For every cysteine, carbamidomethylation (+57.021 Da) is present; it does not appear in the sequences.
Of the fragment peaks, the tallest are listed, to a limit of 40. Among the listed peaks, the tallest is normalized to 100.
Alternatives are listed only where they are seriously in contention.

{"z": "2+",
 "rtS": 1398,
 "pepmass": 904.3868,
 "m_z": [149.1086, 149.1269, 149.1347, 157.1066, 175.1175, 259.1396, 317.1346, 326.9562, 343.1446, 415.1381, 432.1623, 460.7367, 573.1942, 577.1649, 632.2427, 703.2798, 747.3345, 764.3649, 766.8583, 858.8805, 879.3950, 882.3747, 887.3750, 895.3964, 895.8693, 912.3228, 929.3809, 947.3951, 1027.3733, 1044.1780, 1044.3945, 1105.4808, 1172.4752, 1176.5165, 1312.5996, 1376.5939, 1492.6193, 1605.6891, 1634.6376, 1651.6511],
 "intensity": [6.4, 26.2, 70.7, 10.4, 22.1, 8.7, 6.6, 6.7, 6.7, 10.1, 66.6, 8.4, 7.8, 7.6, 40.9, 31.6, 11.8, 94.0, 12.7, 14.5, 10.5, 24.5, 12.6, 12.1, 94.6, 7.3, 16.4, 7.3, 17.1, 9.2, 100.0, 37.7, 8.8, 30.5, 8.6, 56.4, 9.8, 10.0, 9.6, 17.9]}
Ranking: no reliable match

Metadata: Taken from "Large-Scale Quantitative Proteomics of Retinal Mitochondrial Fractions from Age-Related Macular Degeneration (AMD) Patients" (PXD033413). Sample: Homo sapiens. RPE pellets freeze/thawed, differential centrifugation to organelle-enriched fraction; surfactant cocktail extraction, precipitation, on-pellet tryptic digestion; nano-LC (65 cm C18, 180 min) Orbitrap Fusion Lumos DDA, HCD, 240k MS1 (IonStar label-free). Experimental condition: material: retinal pigment epithelium, organelle-enriched fraction; clinical group: early AMD (Minnesota Grading System stage 2). The protease here was trypsin. The peptides were measured on Orbitrap Fusion Lumos.